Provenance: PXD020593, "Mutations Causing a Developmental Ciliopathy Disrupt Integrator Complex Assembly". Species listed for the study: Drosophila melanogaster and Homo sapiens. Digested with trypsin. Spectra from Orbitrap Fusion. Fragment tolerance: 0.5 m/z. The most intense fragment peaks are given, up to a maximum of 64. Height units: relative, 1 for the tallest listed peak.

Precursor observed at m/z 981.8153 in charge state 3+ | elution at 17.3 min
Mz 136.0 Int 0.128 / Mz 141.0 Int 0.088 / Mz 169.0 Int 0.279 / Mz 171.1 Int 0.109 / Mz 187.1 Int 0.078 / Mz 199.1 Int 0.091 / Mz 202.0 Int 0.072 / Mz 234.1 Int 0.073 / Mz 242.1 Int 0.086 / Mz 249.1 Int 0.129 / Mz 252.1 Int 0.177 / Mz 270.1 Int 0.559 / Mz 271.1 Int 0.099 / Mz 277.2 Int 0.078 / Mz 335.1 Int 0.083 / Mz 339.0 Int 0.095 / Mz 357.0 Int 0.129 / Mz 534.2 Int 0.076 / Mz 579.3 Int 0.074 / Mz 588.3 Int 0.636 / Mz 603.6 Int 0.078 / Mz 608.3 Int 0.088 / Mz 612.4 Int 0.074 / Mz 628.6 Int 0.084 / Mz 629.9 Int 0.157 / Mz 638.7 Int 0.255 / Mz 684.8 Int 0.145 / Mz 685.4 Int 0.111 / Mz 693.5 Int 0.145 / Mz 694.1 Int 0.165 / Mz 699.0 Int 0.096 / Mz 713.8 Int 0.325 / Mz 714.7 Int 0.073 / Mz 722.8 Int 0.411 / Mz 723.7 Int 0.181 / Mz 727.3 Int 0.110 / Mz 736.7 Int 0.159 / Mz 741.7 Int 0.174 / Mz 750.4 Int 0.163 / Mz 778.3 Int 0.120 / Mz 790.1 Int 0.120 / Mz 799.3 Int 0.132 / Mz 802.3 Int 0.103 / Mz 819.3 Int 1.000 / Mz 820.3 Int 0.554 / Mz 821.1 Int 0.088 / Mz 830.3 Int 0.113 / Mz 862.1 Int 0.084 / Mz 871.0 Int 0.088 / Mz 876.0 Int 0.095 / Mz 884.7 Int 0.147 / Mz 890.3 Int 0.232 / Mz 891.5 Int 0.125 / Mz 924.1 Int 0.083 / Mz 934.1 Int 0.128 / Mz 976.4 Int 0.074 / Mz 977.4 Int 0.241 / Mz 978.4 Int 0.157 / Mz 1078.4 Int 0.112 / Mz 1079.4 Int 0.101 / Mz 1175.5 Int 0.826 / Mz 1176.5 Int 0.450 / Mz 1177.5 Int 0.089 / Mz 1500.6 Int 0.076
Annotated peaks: 234.1 [y2]; 335.1 [y3]; 534.2 [y5]; 819.3 [y8]; 890.3 [y9]; 977.4 [y10]; 1078.4 [y11]; 1175.5 [y12]; 588.3 [y12++]; 638.7 [y13++]; 722.8 [y15++]; 277.2 [b2]; 830.3 [b8]; 694.1 [b14++]; 750.4 [b15++]; 799.3 [b16++]; 884.7 [b18++]; 579.3 [y12-H2O++]; 713.8 [y15-H2O++]; 790.1 [b16-H2O++]; 876.0 [b18-H2O++]; 249.1 [a2]; 802.3 [y8-NH3 or a8]; 136.0 [immonium Y]; 820.3 [y8 13C]; 978.4 [y10 13C]; 1176.5 [y12 13C]
Ranking: {"IYNSSGAHPSTSPSLPATPTSAPSTAQTSK": 0.99}
Formula: C125H199N35O47; Calculated mass: 2942.4258 Da; Error: -0.6 ppm; Backbone bonds with an ion: 14 of 29; From protein: Protein split ends (spen, Q8SX83); Location: 2800-2829; Protein's organism: Drosophila melanogaster; Precursor neutral mass: 2942.424 Da